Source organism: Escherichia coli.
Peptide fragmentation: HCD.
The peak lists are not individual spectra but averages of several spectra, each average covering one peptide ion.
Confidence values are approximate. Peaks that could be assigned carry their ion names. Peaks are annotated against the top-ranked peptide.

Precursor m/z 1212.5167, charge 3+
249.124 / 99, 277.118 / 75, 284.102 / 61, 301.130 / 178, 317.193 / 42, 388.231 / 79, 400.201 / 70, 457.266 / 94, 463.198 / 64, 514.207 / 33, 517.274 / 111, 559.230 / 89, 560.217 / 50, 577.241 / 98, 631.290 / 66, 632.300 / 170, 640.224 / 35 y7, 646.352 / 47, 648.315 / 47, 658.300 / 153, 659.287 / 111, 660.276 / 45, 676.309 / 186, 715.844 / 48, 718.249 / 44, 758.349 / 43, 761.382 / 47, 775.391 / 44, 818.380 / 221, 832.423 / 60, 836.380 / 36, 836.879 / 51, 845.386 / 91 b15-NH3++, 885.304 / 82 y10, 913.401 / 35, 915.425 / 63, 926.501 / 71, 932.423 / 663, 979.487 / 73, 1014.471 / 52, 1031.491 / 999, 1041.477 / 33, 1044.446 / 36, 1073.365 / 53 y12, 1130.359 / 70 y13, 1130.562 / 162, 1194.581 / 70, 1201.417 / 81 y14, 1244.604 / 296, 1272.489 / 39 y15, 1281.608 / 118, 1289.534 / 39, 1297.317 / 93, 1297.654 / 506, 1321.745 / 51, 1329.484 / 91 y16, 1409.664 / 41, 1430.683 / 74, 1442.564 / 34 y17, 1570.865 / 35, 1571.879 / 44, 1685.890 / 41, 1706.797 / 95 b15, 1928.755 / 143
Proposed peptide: GLMITTEC(+57.02)M(+15.99)VTDLPKN(+0.98)DAADLGAAGGMGGMGGMGGMM (prob. 0.50); else GLM(+15.99)ITTEC(+57.02)MVTDLPKN(+0.98)DAADLGAAGGMGGMGGMGGMM (prob. 0.40)
The fragments leave the site open.
Protein's organism: Escherichia coli